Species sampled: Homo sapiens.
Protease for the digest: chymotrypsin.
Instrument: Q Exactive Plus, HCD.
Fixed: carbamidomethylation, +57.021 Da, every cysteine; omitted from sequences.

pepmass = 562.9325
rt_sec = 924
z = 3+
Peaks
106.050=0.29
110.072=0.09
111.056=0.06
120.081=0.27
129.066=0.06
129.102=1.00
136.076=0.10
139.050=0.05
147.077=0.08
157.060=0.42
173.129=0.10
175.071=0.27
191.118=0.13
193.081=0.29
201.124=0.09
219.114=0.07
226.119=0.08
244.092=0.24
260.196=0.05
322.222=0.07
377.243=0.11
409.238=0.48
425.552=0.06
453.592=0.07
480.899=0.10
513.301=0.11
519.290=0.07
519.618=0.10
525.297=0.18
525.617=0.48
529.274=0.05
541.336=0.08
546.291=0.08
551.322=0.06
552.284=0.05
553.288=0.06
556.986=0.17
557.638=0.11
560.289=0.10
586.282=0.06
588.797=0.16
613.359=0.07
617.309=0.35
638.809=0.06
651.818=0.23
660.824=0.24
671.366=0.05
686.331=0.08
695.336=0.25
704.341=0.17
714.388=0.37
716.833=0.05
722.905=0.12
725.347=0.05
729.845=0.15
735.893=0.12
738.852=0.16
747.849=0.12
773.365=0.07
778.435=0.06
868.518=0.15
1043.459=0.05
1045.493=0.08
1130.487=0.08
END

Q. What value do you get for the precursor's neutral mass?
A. 1685.776 Da [(m/z − 1.00728) × 3].

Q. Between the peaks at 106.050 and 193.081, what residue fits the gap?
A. A difference of 87.031 is observed; it matches serine (S), residue mass 87.032.

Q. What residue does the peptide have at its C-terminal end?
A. Serine (S).

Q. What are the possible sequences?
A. {"FAKPRNQGGYGGSSSSS": 0.99}

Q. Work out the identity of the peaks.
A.
m/z 106.050: y1
m/z 120.081: F immonium
m/z 136.076: Y immonium
m/z 175.071: y2-H2O
m/z 191.118: a2
m/z 193.081: y2
m/z 219.114: b2
m/z 560.289: b10²⁺
m/z 588.797: b11²⁺
m/z 617.309: b12²⁺
m/z 651.818: b13-H2O²⁺
m/z 660.824: b13²⁺
m/z 695.336: b14-H2O²⁺
m/z 704.341: b14²⁺
m/z 738.852: b15-H2O²⁺
m/z 747.849: b15²⁺